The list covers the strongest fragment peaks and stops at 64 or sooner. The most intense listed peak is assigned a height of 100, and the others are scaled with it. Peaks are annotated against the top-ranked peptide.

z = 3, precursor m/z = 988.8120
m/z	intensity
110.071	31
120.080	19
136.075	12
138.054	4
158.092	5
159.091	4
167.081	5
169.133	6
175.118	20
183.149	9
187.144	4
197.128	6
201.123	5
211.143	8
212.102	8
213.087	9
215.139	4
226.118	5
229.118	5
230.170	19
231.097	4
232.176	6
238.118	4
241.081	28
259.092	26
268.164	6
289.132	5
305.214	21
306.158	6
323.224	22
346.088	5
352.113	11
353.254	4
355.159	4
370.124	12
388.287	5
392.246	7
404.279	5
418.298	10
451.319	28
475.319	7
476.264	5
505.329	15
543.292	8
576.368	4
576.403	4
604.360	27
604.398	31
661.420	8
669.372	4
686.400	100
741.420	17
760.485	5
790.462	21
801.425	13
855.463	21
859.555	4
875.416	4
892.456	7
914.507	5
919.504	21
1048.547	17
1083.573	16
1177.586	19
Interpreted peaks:
* 175.118 = y1
* 306.158 = y2
* 476.264 = y4
* 686.400 = y6
* 801.425 = y7
* 914.507 = y8
* 392.246 = b1
* 505.329 = b2
* 604.398 = b3
* 661.420 = b4
* 790.462 = b5
* 919.504 = b6
* 1048.547 = b7
* 1177.586 = b8
* 158.092 = y1-NH3
* 289.132 = y2-NH3
* 669.372 = y6-NH3
* 576.403 = a3
* 268.164 = internal-PLG
* 305.214 = whole tag
Likeliest peptide: (+304.21)-SLVGEEEEEEEEEEVLDPLGIMR, probability 99%
Modified residues: a TMTpro tag on the N-terminus; Calculated monoisotopic mass: 2963.4130 Da; Bonds covered: 14 of 22; Protein: HCLS1-binding protein 3 (Hs1bp3, Q3TC93); Residues: 191-213; Order taken from the database: E9-V15, P18-L19, G20-I21

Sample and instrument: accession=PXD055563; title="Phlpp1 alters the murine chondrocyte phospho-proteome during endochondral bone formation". The sample is from Mus musculus. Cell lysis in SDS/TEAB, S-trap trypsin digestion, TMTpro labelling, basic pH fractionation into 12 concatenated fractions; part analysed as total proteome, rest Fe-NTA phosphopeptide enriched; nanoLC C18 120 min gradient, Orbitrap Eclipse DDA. Conditions of this sample: material: chondrocytes; extract: total protein (unenriched); fraction: 12. The proteins were cleaved with trypsin.